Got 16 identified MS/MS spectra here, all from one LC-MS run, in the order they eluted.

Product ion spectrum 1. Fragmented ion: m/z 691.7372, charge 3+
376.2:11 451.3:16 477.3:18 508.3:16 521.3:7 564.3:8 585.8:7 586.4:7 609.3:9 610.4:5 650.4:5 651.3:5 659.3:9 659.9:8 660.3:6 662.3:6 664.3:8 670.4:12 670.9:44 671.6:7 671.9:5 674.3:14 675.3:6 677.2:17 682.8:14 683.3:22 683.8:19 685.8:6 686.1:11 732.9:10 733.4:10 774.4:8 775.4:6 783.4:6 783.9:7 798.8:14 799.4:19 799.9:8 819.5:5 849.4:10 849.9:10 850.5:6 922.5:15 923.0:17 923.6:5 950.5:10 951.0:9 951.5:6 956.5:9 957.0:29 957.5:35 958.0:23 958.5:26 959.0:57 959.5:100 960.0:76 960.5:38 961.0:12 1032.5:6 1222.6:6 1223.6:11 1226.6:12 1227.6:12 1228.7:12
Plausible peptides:
1) (tmtpro)-ATPAEEEK(tmtpro)TGK(tmtpro), high
PTMs: a TMTpro tag on the N-terminus, a TMTpro tag on K8 and a TMTpro tag on K11
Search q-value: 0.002
Source protein: Periodic tryptophan protein 2 homolog (PWP2, Q15269)
Protein positions: 261-271
Protein's organism: Homo sapiens
Observed mass: 2072.190 Da
Explained peaks:
- y1, 451.3
- y2, 508.3
- y3, 609.3
- y4^2, 521.3
- y5^2, 585.8
- y6^2, 650.4
- y9^2, 799.4
- y10^2, 849.4
- b1, 376.2
- b2, 477.3
- b5, 774.4
- b7, 1032.5
- b8^2, 732.9
- b9^2, 783.4

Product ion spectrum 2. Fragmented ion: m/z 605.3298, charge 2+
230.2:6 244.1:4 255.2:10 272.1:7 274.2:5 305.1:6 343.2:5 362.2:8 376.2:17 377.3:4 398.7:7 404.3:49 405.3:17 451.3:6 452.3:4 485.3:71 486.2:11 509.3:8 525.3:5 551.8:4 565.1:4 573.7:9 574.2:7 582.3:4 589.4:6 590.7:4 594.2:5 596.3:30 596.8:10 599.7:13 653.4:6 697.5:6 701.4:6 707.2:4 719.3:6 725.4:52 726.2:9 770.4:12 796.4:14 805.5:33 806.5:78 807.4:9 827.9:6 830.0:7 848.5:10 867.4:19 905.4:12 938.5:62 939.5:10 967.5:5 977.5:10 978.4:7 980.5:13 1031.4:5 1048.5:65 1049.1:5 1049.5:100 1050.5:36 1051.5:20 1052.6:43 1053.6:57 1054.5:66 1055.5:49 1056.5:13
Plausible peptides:
1) (tmtpro)-GFSEAAAPR, very high
PTMs: a TMTpro tag on the N-terminus
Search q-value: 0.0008
Source protein: Condensin-2 complex subunit G2 (NCAPG2, Q86XI2)
Protein positions: 812-820
Protein's organism: Homo sapiens
Observed mass: 1208.645 Da
Explained peaks:
- y2, 272.1
- y3, 343.2
- y5, 485.3
- y7, 701.4
- y8, 848.5
- b1, 362.2
- b2, 509.3
- b4, 725.4
- b5, 796.4
- b6, 867.4
- b7, 938.5
- y2-NH3, 255.2
- a4, 697.5
- y5 M+1, 486.2
- b4 M+1, 726.2
- b7 M+1, 939.5

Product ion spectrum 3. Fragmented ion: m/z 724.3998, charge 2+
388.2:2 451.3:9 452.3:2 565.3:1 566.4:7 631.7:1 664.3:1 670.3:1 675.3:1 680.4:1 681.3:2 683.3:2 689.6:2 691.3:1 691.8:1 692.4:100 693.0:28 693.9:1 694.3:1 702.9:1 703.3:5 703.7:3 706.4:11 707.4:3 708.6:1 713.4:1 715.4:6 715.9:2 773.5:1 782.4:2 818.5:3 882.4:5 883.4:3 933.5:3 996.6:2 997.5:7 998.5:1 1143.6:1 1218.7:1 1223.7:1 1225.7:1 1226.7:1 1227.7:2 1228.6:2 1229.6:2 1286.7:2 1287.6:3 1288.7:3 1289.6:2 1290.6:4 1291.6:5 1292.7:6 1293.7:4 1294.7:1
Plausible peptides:
1) (tmtpro)-M(ox)LTTDDK(tmtpro), high
PTMs: a TMTpro tag on the N-terminus, oxidation on M1 and a TMTpro tag on K7
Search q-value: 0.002
Source protein: FAD-dependent oxidoreductase domain-containing protein 1 (FOXRED1, Q96CU9)
Protein positions: 253-259
Protein's organism: Homo sapiens
Observed mass: 1446.785 Da
Explained peaks:
- y1, 451.3
- y2, 566.4
- y4, 782.4
- y6, 996.6
- b5, 882.4
- b6, 997.5
- p-H2O^2, 715.4
- b6 M+1, 998.5

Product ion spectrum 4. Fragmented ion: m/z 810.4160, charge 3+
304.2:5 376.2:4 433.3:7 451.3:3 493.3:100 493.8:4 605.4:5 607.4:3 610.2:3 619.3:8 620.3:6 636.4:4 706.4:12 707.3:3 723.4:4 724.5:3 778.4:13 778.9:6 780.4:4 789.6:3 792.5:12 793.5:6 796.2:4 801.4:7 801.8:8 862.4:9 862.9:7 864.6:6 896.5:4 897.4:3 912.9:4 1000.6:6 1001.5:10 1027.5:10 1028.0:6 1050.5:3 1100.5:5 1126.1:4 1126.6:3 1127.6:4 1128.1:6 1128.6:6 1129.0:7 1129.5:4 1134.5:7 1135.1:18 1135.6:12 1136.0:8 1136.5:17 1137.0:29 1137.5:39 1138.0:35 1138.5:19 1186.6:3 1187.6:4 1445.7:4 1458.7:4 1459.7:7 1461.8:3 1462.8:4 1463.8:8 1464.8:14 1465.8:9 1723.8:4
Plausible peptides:
1) (tmtpro)-ATQTPSC(cam)WAEEGAEK(tmtpro)R, high
PTMs: a TMTpro tag on the N-terminus, carbamidomethylation on C7 and a TMTpro tag on K15
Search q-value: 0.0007
Source protein: Glucocorticoid-induced transcript 1 protein (GLCCI1, Q86VQ1)
Protein positions: 201-216
Protein's organism: Homo sapiens
Observed mass: 2428.226 Da
Explained peaks:
- y2, 607.4
- y2^2, 304.2
- y5, 864.6
- y12, 1723.8
- y12^2, 862.4
- y13^2, 912.9
- y15^2, 1027.5
- b1, 376.2
- b3, 605.4
- b4, 706.4
- b7, 1050.5
- b8^2, 619.3
- b15^2, 1128.1
- y4-H2O, 789.6
- b4 M+1, 707.3

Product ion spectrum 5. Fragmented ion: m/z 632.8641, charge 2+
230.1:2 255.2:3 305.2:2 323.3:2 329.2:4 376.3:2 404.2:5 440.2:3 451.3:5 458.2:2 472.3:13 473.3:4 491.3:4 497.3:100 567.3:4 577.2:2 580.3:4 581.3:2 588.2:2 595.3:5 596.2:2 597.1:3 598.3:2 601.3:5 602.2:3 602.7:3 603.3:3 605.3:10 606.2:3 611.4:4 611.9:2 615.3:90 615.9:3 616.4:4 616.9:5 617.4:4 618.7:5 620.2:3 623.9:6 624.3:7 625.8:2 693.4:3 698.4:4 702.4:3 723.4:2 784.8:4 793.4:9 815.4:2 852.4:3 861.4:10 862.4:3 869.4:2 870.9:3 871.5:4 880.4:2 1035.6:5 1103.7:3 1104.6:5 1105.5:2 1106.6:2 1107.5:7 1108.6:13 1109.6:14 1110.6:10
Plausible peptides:
1) (tmtpro)-VYPESIPR, high
PTMs: a TMTpro tag on the N-terminus
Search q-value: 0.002
Source protein: RPA-related protein RADX (RADX, Q6NSI4)
Protein positions: 701-708
Protein's organism: Homo sapiens
Observed mass: 1263.714 Da
Explained peaks:
- y4, 472.3
- y5, 601.3
- y6, 698.4
- y7, 861.4
- b1, 404.2
- b2, 567.3
- b4, 793.4
- b5, 880.4
- y2-NH3, 255.2
- a1, 376.3
- a5, 852.4
- y4 M+1, 473.3

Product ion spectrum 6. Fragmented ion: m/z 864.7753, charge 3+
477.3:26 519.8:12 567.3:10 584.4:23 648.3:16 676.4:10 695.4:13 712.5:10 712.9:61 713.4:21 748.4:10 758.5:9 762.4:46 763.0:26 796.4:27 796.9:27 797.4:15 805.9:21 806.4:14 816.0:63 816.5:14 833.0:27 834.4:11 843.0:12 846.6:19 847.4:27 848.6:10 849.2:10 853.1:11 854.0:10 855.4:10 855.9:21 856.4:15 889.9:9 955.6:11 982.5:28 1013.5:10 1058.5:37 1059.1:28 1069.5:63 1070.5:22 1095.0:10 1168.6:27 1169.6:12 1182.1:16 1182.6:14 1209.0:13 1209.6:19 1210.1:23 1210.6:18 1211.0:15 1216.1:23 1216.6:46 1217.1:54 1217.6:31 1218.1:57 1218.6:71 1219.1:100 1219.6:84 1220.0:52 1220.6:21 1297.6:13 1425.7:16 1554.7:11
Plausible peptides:
1) (tmtpro)-GDK(tmtpro)EEQEVSWTQYTQR, very high
PTMs: a TMTpro tag on the N-terminus and a TMTpro tag on K3
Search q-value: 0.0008
Source protein: Rho GTPase-activating protein 4 (ARHGAP4, P98171)
Protein positions: 471-486
Protein's organism: Homo sapiens
Observed mass: 2591.304 Da
Explained peaks:
- y4, 567.3
- y5, 695.4
- y6, 796.4
- y7, 982.5
- y8, 1069.5
- y9, 1168.6
- y10, 1297.6
- y11, 1425.7
- y12, 1554.7
- y14^2, 1058.5
- b2, 477.3
- b4^2, 519.8
- b5^2, 584.4
- b6^2, 648.3
- b7^2, 712.9
- b8^2, 762.4
- b9^2, 805.9
- b12^2, 1013.5
- b13^2, 1095.0
- b15^2, 1210.1
- b9-H2O^2, 796.9
- b10-H2O^2, 889.9
- y8 M+1, 1070.5
- y9 M+1, 1169.6

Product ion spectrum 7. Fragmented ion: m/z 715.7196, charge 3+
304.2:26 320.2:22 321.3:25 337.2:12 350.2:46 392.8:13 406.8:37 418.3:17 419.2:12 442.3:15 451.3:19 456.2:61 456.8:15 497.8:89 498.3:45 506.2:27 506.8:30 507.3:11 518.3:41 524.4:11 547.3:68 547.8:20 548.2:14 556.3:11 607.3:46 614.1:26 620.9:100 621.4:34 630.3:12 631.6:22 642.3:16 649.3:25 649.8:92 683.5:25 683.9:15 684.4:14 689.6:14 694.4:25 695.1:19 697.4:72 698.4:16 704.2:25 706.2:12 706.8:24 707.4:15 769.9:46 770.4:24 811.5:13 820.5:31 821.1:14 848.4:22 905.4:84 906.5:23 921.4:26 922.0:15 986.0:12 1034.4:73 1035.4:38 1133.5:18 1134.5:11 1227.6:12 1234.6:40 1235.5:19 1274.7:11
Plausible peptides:
1) (tmtpro)-VTHGLVTVEGQLTSDER, very high
PTMs: a TMTpro tag on the N-terminus
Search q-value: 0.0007
Source protein: Centriolar coiled-coil protein of 110 kDa (CCP110, O43303)
Protein positions: 473-489
Protein's organism: Homo sapiens
Observed mass: 2144.137 Da
Explained peaks:
- y2, 304.2
- y3, 419.2
- y4, 506.2
- y5, 607.3
- y7, 848.4
- y8, 905.4
- y9, 1034.4
- y10, 1133.5
- y11, 1234.6
- y15^2, 821.1
- b3, 642.3
- b4^2, 350.2
- b5^2, 406.8
- b6^2, 456.2
- b7^2, 506.8
- b8^2, 556.3
- b9^2, 620.9
- b10^2, 649.8
- b12^2, 769.9
- b13^2, 820.5
- b15^2, 921.4
- b16^2, 986.0
- b13-H2O^2, 811.5
- y8 M+1, 906.5
- y9 M+1, 1035.4
- y10 M+1, 1134.5
- y11 M+1, 1235.5

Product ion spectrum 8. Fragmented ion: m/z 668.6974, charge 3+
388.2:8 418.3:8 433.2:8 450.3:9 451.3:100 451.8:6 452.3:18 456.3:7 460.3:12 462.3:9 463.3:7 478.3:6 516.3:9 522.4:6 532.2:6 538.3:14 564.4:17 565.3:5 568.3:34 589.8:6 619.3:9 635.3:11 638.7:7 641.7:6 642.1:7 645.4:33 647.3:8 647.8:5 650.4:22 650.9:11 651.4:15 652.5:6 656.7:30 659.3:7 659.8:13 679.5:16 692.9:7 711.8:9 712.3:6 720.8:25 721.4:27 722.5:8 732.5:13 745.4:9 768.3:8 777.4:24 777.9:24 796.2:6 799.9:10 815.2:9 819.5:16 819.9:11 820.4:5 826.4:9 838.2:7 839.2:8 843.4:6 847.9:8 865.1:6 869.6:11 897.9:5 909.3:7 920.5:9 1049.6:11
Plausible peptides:
1) (tmtpro)-LGGISSTEEM(ox)DLK(tmtpro), very high
PTMs: a TMTpro tag on the N-terminus, oxidation on M10 and a TMTpro tag on K13
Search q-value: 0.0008
Source protein: E3 ubiquitin-protein ligase BRE1B (RNF40, O75150)
Protein positions: 38-50
Protein's organism: Homo sapiens
Observed mass: 2003.070 Da
Explained peaks:
- y1, 451.3
- y2, 564.4
- y3, 679.5
- y4, 826.4
- y5^2, 478.3
- b1, 418.3
- b3, 532.2
- b4, 645.4
- b5, 732.5
- b6, 819.5
- b7, 920.5
- b8, 1049.6
- b11^2, 720.8
- b12^2, 777.9
- b7-H2O^2, 451.8
- b8-H2O^2, 516.3
- b11-H2O^2, 711.8
- y2 M+1, 565.3

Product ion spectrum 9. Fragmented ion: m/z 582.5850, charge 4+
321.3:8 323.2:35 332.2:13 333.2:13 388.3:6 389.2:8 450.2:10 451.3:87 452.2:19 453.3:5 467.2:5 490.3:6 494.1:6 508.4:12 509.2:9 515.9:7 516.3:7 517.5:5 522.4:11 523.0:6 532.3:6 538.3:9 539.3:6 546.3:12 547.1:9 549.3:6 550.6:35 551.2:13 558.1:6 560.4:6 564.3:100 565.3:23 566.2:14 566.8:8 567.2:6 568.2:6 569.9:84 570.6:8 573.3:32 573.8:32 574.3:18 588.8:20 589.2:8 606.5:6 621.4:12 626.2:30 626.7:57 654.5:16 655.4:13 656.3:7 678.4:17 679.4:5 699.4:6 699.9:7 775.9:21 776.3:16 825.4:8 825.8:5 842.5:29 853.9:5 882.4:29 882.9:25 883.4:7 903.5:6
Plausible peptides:
1) (tmtpro)-EDVAGHPGAEVALVGGLK(tmtpro), very high
PTMs: a TMTpro tag on the N-terminus and a TMTpro tag on K18
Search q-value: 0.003
Source protein: Protein angel homolog 2 (ANGEL2, Q5VTE6)
Protein positions: 488-505
Protein's organism: Homo sapiens
Observed mass: 2326.311 Da
Explained peaks:
- y1, 451.3
- y2, 564.3
- y3, 621.4
- y4, 678.4
- b2, 549.3
- b9^2, 569.9
- b13^2, 775.9
- b14^2, 825.4
- b15^2, 853.9
- b16^2, 882.4
- y2-H2O, 546.3
- b5 or y13^2, 776.3
- y1 M+1, 452.2
- y2 M+1, 565.3
- y4 M+1, 679.4

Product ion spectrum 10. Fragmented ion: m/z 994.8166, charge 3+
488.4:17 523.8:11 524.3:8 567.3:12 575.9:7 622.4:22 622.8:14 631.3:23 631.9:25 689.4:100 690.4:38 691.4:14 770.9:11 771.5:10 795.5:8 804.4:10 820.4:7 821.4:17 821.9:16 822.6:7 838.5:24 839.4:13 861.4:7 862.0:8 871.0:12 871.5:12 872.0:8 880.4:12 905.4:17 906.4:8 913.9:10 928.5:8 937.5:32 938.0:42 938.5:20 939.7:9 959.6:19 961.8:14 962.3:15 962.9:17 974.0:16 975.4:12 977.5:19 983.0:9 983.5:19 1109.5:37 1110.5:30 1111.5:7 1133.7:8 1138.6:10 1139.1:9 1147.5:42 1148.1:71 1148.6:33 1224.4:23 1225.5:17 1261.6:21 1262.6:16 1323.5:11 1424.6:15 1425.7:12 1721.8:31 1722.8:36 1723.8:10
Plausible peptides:
1) (tmtpro)-VGETFHASQPSLTVDGFTDPSNSER, very high
PTMs: a TMTpro tag on the N-terminus
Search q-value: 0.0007
Source protein: Mothers against decapentaplegic homolog 2 (SMAD2, Q15796)
Protein positions: 286-310
Protein's organism: Homo sapiens
Observed mass: 2981.428 Da
Explained peaks:
- y6, 689.4
- y7, 804.4
- y8, 905.4
- y10, 1109.5
- y11, 1224.4
- y12, 1323.5
- y13, 1424.6
- y16, 1721.8
- y16^2, 861.4
- b5, 838.5
- b6, 975.4
- b6^2, 488.4
- b7^2, 523.8
- b8, 1133.7
- b8^2, 567.3
- b9^2, 631.3
- b14^2, 880.4
- b15^2, 938.0
- b19^2, 1147.5
- b5-H2O, 820.4
- b12-H2O^2, 770.9
- b14-H2O^2, 871.0
- b15-H2O^2, 928.5
- b19-H2O^2, 1138.6
- b13-H2O^2 or b5-NH3, 821.4
- b9 or y23^2, 1261.6
- y6 M+1, 690.4
- b5 M+1, 839.4
- y8 M+1, 906.4
- y10 M+1, 1110.5
- y11 M+1, 1225.5
- y13 M+1, 1425.7
- y16 M+1, 1722.8

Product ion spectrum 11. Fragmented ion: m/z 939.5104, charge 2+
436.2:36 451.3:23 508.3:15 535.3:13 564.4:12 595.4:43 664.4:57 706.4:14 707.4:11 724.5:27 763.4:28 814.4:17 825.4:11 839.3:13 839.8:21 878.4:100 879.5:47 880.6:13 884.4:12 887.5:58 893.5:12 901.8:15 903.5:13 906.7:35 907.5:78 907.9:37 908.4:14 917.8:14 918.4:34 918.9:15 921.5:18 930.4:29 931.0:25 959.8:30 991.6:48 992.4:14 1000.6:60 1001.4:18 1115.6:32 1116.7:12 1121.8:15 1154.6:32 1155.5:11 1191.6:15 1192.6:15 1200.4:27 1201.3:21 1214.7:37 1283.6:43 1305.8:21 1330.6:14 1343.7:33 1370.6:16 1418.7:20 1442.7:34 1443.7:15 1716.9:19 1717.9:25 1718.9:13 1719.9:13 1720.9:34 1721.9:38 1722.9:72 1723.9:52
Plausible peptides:
1) (tmtpro)-MVEVDIYESGK(tmtpro), very high
PTMs: a TMTpro tag on the N-terminus and a TMTpro tag on K11
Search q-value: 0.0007
Source protein: Threonylcarbamoyladenosine tRNA methylthiotransferase (CDKAL1, Q5VV42)
Protein positions: 474-484
Protein's organism: Homo sapiens
Observed mass: 1877.006 Da
Explained peaks:
- y1, 451.3
- y2, 508.3
- y3, 595.4
- y4, 724.5
- y5, 887.5
- y6, 1000.6
- y7, 1115.6
- y8, 1214.7
- y9, 1343.7
- y10, 1442.7
- b1, 436.2
- b2, 535.3
- b3, 664.4
- b4, 763.4
- b5, 878.4
- b6, 991.6
- b7, 1154.6
- b8, 1283.6
- b9, 1370.6
- y4-H2O, 706.4
- p-H2O^2, 930.4
- b5 M+1, 879.5
- b6 M+1, 992.4
- y6 M+1, 1001.4
- y7 M+1, 1116.7
- b7 M+1, 1155.5
- y10 M+1, 1443.7

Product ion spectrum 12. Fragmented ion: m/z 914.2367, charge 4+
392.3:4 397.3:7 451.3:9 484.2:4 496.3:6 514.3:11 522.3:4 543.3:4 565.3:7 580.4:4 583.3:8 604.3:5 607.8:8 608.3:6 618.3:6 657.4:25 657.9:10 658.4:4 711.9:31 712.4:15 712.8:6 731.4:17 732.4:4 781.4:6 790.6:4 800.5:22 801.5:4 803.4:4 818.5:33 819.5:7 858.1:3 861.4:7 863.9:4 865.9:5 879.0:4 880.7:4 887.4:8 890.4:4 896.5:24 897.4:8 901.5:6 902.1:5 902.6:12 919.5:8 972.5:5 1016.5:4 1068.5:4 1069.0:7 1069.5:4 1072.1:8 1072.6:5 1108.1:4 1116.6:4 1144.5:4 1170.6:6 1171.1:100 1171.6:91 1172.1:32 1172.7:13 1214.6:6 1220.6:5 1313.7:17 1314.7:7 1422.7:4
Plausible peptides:
1) (tmtpro)-SPEISPGLEVPTPPVQGLEPPVLEC(cam)M(ox)EK(tmtpro), very high
PTMs: a TMTpro tag on the N-terminus, carbamidomethylation on C25, oxidation on M26 and a TMTpro tag on K28
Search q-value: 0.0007
Source protein: Rho guanine nucleotide exchange factor 18 (ARHGEF18, Q6ZSZ5)
Protein positions: 165-192
Protein's organism: Homo sapiens
Observed mass: 3652.918 Da
Explained peaks:
- y1, 451.3
- y2, 580.4
- y4, 887.4
- y5, 1016.5
- y6^2, 565.3
- y9, 1422.7
- y9^2, 711.9
- y12^2, 861.4
- y16^2, 1072.1
- y18^2, 1171.1
- y19^2, 1220.6
- b1, 392.3
- b3, 618.3
- b4, 731.4
- b5, 818.5
- b7, 972.5
- b9, 1214.6
- b9^2, 607.8
- b10, 1313.7
- b10^2, 657.4
- b19^2, 1116.6
- b5-H2O, 800.5
- b4 M+1, 732.4
- b5-H2O M+1, 801.5
- b5 M+1, 819.5
- b10 M+1, 1314.7

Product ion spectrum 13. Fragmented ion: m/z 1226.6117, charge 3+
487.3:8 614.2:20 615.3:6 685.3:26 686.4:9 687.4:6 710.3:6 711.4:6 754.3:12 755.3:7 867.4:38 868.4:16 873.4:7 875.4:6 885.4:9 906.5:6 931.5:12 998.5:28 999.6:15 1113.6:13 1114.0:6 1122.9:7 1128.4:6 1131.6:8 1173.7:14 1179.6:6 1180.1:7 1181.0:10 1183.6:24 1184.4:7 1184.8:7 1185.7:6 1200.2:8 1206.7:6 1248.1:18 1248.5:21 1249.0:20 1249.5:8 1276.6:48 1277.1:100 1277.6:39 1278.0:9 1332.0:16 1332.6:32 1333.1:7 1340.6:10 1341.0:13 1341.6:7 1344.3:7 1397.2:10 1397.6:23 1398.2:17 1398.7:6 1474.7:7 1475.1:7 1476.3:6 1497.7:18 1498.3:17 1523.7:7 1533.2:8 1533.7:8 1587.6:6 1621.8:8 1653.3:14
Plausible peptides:
1) (ac)-SWVQAASLIQGPGDK(tmtpro)GDVFDEEADESLLAQR, high
PTMs: acetylation on the N-terminus and a TMTpro tag on K15
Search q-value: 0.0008
Source protein: Protein YAE1 homolog (YAE1, Q9NRH1)
Protein positions: 2-32
Protein's organism: Homo sapiens
Observed mass: 3676.813 Da
Explained peaks:
- y4, 487.3
- y8, 931.5
- y10, 1131.6
- y14, 1621.8
- y20^2, 1248.5
- y21^2, 1277.1
- y22^2, 1341.0
- y23^2, 1397.6
- y25^2, 1497.7
- b5, 614.2
- b6, 685.3
- b8, 885.4
- b9, 998.5
- b11, 1183.6
- b7-H2O, 754.3
- b8-H2O, 867.4
- y17^2 or y10-H2O, 1113.6
- b5 M+1, 615.3
- b6 M+1, 686.4
- b9 M+1, 999.6

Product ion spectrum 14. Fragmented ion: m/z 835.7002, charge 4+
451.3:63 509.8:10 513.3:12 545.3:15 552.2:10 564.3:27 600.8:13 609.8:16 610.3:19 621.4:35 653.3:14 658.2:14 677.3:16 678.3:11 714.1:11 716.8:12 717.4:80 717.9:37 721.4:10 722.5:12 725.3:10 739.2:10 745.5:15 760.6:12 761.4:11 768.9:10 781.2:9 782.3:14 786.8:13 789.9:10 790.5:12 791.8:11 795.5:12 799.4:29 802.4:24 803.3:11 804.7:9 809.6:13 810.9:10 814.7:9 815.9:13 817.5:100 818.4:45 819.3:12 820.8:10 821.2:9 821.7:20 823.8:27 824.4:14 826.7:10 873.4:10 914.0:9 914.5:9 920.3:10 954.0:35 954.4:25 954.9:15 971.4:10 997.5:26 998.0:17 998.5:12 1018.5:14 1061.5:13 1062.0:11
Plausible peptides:
1) (tmtpro)-ASDVLLDVTQSPGDGSGLMLEEVTGLK(tmtpro), high
PTMs: a TMTpro tag on the N-terminus and a TMTpro tag on K27
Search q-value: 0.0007
Source protein: ATPase family gene 2 protein homolog A (AFG2A, Q8NB90)
Protein positions: 264-290
Protein's organism: Homo sapiens
Observed mass: 3338.772 Da
Explained peaks:
- y1, 451.3
- y2, 564.3
- y3, 621.4
- y4, 722.5
- y16^2, 954.0
- y17^2, 997.5
- b4, 677.3
- b5, 790.5
- b7, 1018.5
- b11^2, 717.4
- y18^2 or y7-H2O, 1061.5

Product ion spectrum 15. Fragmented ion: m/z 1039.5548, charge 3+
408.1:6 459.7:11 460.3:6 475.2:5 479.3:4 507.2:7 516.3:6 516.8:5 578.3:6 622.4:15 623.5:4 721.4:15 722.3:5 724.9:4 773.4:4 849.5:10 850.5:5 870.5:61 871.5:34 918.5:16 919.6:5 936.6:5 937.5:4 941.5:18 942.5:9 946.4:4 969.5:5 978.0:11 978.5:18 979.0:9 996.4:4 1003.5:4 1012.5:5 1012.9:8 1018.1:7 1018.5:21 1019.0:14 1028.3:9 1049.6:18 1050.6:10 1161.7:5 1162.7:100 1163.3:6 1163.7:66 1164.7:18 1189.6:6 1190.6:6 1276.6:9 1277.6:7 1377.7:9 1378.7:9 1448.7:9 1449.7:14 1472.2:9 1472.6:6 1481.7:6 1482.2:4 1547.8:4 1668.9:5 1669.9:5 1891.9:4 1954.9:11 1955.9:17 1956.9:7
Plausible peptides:
1) (tmtpro)-GIFVQSLIPFYVATSM(ox)TAPSNFLHR, very high
PTMs: a TMTpro tag on the N-terminus and oxidation on M16
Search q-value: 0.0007
Source protein: Inactive hydroxysteroid dehydrogenase-like protein 1 (HSDL1, Q3SXM5)
Protein positions: 240-264
Protein's organism: Homo sapiens
Observed mass: 3115.643 Da
Explained peaks:
- y6, 773.4
- y7, 870.5
- y8, 941.5
- y10, 1189.6
- y11, 1276.6
- y12, 1377.7
- y13, 1448.7
- y13^2, 724.9
- y14, 1547.8
- y17, 1954.9
- y17^2, 978.5
- b2, 475.2
- b3, 622.4
- b4, 721.4
- b5, 849.5
- b6, 936.6
- b7, 1049.6
- b8, 1162.7
- b12, 1668.9
- b24^2, 1472.2
- y3-NH3, 408.1
- b6-H2O, 918.5
- b3 M+1, 623.5
- b4 M+1, 722.3
- b5 M+1, 850.5
- y7 M+1, 871.5
- y8 M+1, 942.5
- b7 M+1, 1050.6
- y11 M+1, 1277.6
- y12 M+1, 1378.7
- b12 M+1, 1669.9

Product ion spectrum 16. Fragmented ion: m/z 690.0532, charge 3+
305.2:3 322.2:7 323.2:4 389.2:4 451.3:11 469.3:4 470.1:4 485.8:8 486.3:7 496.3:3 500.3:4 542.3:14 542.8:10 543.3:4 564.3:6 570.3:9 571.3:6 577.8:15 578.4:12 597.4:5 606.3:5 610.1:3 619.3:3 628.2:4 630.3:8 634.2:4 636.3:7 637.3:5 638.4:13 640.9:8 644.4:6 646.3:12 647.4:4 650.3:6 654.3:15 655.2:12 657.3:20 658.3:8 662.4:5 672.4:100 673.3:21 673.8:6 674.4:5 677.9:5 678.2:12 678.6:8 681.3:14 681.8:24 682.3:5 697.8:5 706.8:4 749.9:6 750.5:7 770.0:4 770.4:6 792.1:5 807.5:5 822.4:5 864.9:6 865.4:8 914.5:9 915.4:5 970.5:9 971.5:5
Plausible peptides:
1) (tmtpro)-ILLYYIAGSLSTM(ox)FR, high
PTMs: a TMTpro tag on the N-terminus and oxidation on M13
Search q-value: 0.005
Source protein: Histone acetyltransferase type B catalytic subunit (HAT1, O14929)
Protein positions: 74-88
Protein's organism: Homo sapiens
Observed mass: 2067.138 Da
Explained peaks:
- y2, 322.2
- y3, 469.3
- y4, 570.3
- y5, 657.3
- y6, 770.4
- y8, 914.5
- b4, 807.5
- b5, 970.5
- b6^2, 542.3
- b7^2, 577.8
- b8^2, 606.3
- b11^2, 749.9
- y3-H2O, 451.3
- y5 M+1, 658.3
- y8 M+1, 915.4
- b5 M+1, 971.5

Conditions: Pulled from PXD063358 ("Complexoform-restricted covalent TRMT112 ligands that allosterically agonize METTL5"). Organism: Homo sapiens. Sample conditions: strain: Ramos; material: cells; extract: streptavidin enrichment of probe-labelled proteins (protein-directed ABPP); method: TMT multiplex, MS3, Orbitrap; multiplexed conditions: DMSO or competitors FWG-1A, FWG-1B, FWG-2A, FWG-2B (50 µM, 3 h) followed by alkyne probes FWG-3A, FWG-3B, FWG-4A, FWG-4B (10 µM, 1 h); fraction: 06. The proteins underwent trypsin digestion. The spectra were recorded with CID fragmentation. Fragment masses are of low resolution, good to about 0.5 m/z.